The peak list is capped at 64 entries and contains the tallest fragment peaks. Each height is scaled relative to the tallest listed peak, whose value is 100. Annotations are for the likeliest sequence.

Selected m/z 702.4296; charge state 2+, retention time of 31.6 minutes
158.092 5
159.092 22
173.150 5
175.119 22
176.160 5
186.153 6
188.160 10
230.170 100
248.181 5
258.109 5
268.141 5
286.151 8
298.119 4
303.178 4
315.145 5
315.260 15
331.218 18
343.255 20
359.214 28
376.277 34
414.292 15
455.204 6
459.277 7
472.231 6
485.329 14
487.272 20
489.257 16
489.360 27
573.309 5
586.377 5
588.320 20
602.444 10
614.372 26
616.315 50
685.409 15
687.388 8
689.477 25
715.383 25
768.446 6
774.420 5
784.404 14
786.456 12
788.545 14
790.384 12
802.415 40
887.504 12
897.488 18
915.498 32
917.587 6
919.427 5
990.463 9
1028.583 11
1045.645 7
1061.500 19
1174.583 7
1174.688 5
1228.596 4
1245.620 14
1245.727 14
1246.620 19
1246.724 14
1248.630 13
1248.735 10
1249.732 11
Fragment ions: y1 +K[TMT6plex] at 376.277; y2 +L at 489.360; y3 +I at 602.444; y4 +S at 689.477; y5 +V at 788.545; y6 +E at 917.587; y7 +Q at 1045.645; b1 +[TMT6plex]-E at 359.214; b2 +Q at 487.272; b3 +E at 616.315; b4 +V at 715.383; b5 +S at 802.415; b6 +I at 915.498; b7 +L at 1028.583; b5-H2O at 784.404; b6-H2O at 897.488; a1 at 331.218; a2 at 459.277; a3 at 588.320; a4 at 687.388; a5 at 774.420; a6 at 887.504; internal QE at 258.109; cleaved tag at 230.170
Possible sequences:
  [TMT6plex]-EQEVSILK[TMT6plex] 0.99
Modifications: a TMT 6/10/11-plex tag on the N-terminus and a TMT 6/10/11-plex tag on K8 | Formula: C57[13C]8H112N12[15N]2O19 | Calculated monoisotopic mass: 1402.8437 Da | Explained intensity: 56% | Bond coverage: 7 of 7 | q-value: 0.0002 | From protein: Myosin-9 (Myh9, Q62812) | Taxon: Rattus norvegicus | Precursor neutral mass: 1402.845 Da | Order taken from the database: none

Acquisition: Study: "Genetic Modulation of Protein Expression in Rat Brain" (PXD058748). The sample was obtained from Rattus norvegicus. Proteins were digested with trypsin. Tandem mass spectra were obtained on Orbitrap Fusion by means of HCD fragmentation.